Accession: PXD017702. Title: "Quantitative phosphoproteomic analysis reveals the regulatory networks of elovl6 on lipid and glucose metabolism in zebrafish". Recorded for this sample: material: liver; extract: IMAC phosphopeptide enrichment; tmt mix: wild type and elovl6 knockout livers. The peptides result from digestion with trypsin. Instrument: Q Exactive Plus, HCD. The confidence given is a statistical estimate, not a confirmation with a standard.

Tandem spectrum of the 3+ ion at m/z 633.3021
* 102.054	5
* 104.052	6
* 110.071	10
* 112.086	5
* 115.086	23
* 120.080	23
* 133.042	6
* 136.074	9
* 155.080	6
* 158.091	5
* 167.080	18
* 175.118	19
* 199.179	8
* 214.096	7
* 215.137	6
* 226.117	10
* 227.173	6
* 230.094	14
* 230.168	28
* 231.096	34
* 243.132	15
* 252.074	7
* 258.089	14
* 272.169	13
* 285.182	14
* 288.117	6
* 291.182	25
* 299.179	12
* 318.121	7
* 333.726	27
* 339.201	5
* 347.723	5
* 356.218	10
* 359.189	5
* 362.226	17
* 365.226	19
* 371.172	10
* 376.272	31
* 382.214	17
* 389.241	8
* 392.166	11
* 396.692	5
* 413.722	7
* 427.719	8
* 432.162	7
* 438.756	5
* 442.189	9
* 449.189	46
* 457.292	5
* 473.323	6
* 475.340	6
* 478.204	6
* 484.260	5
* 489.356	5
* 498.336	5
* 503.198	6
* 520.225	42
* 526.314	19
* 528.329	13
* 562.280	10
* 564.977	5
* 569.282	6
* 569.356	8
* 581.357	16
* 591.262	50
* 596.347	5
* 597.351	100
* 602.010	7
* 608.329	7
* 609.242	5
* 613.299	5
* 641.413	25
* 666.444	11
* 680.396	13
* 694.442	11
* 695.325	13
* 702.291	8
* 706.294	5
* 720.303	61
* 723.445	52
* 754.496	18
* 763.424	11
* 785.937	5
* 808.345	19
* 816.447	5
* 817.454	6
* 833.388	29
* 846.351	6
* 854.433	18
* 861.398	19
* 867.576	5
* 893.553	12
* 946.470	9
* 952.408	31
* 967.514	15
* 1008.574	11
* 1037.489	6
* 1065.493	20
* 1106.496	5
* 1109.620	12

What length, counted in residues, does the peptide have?
The peptide has 15 residues.

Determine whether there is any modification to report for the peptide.
Yes, the peptide carries a TMT 6/10/11-plex tag on the N-terminus, phosphorylation on S3, carbamidomethylation on C6 and carbamidomethylation on C14.

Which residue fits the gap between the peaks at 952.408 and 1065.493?
With a residue mass of 113.084, leucine or isoleucine (L/I) matches the gap of 113.085.

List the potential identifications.
1. [TMT6plex]-LNS[Phospho]APC[Carbamidomethyl]LLEAAGGC[Carbamidomethyl]R	99%

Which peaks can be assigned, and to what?
y1 175.12
y3 392.17
y4 449.19
y5 520.23
y6 591.26
y7 720.30
y8 833.39
y9 946.47
y10 1106.50
b2 457.29
b4 695.33
b6 952.41
b7 1065.49
y1-NH3 158.09
y2-NH3 318.12
y4-NH3 432.16
y5-NH3 503.20
y7-H2O 702.29
b3-H3PO4 526.31
b4-H3PO4 597.35
b6-H3PO4 854.43
b7-H3PO4 967.51
LLE internal 356.22
PC[Carbamidomethyl]L internal 371.17
PC[Carbamidomethyl]LLE internal 613.30
imm. E 102.05
imm. R-NH3 112.09
imm. C(cam) 133.04
whole tag 230.17

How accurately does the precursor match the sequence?
Theoretical m/z = 633.3003, thus error = +2.9 ppm.

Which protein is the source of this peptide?
non-specific serine/threonine protein kinase (ulk1b, E9QIB7), residues 549 to 563.

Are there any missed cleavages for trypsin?
None.

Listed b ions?
b2, b4, b6 and b7.